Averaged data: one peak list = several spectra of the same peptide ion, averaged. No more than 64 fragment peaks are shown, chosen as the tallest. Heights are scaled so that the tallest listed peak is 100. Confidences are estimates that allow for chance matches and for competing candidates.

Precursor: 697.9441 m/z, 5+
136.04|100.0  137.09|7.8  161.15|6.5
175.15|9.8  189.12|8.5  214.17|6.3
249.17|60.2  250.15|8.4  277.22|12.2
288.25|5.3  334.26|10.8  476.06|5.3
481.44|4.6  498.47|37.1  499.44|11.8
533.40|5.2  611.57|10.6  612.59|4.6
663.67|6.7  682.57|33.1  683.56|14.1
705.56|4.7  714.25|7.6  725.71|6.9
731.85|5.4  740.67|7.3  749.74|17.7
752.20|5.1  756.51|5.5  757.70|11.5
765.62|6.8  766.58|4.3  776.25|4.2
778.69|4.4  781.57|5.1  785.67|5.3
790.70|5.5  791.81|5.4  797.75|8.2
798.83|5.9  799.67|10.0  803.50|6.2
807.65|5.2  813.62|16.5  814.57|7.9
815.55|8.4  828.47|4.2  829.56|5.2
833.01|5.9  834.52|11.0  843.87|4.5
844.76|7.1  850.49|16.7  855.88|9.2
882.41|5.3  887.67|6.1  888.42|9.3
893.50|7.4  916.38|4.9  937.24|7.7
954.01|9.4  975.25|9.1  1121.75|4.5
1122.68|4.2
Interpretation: YLGMVNM[+15.9949]IGTHFEENHVATGFGNHMAIPILR [55%] or YLGM[+15.9949]VNMIGTHFEENHVATGFGNHMAIPILR [40%]
Peak assignments (first sequence):
136.04 → imm. Y
175.15 → y1
249.17 → a2
277.22 → b2
288.25 → y2
334.26 → b3
476.06 → y8++
481.44 → y4-NH3
498.47 → y4
499.44 → y4 isotope
611.57 → y5
612.59 → y5 isotope
682.57 → y6
683.56 → y6 isotope
749.74 → y14++
797.75 → y21+++
813.62 → y7
814.57 → y7 isotope
850.49 → y23+++
975.25 → y26+++
1121.75 → y10

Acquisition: The sample comes from Zea mays. Method used for fragmentation: HCD. MS2 resolution: low (0.5 m/z tolerance).